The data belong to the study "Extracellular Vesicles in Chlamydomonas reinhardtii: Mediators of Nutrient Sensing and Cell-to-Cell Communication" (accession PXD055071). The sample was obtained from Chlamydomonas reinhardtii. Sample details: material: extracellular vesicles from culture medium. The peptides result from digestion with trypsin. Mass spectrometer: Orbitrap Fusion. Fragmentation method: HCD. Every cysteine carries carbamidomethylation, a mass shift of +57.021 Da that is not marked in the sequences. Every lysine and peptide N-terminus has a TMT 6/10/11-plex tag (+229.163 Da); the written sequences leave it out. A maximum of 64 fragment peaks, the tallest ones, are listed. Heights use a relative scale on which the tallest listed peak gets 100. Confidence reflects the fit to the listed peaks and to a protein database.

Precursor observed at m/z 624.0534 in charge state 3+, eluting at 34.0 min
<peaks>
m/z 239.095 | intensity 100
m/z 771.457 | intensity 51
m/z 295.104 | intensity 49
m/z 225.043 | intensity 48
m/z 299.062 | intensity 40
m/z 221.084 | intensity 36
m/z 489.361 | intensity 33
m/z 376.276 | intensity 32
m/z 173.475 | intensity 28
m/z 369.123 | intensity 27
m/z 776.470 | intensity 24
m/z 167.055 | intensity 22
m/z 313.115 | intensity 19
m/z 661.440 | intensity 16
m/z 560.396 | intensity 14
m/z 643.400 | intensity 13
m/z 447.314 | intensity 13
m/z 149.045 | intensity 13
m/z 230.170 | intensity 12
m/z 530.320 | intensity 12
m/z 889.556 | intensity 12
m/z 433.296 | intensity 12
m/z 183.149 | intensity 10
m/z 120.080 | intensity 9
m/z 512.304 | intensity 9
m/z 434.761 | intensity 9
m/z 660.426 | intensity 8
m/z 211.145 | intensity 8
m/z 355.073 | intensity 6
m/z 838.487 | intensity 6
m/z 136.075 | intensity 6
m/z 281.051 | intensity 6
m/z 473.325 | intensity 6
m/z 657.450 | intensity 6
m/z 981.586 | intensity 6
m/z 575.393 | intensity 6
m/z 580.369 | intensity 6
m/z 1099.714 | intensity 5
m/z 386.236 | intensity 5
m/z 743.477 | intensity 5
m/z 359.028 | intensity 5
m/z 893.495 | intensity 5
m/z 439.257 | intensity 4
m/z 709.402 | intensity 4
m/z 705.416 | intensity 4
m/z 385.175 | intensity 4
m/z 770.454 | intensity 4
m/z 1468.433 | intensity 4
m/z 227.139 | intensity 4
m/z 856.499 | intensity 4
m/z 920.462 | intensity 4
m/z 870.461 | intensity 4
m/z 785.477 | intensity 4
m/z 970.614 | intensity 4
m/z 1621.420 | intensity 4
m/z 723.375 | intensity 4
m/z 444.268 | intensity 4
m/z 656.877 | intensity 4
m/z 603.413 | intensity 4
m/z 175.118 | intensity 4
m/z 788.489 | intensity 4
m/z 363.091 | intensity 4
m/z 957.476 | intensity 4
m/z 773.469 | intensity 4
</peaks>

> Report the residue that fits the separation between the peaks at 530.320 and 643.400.
The residue mass of leucine or isoleucine (L/I) is 113.084, which matches the gap of 113.080.

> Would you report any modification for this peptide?
No modifications to list.

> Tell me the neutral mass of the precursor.
The value is 1869.138 Da, the product of (m/z − 1.00728) and 3.

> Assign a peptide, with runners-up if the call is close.
AAASLQPLIDTALK
Assignment confidence: confident

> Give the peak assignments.
230.170 is intact tag; 376.276 is y(1)+; 439.257 is int PLID; 489.361 is y(2)+; 512.304 is b(4)-H2O+; 530.320 is b(4)+; 560.396 is y(3)+; 643.400 is b(5)+; 661.440 is y(4)+; 771.457 is b(6)+; 776.470 is y(5)+; 785.477 is y(13)++; 889.556 is y(6)+; 981.586 is b(8)+

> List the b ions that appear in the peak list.
b4, b5, b6 and b8.

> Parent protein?
Apyrase (CHLRE_06g273500v5, A0A2K3DNI0), residues 119 to 132.

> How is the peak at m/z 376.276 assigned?
m/z 376.276: y(1)+, the last residue (K), charge 1+.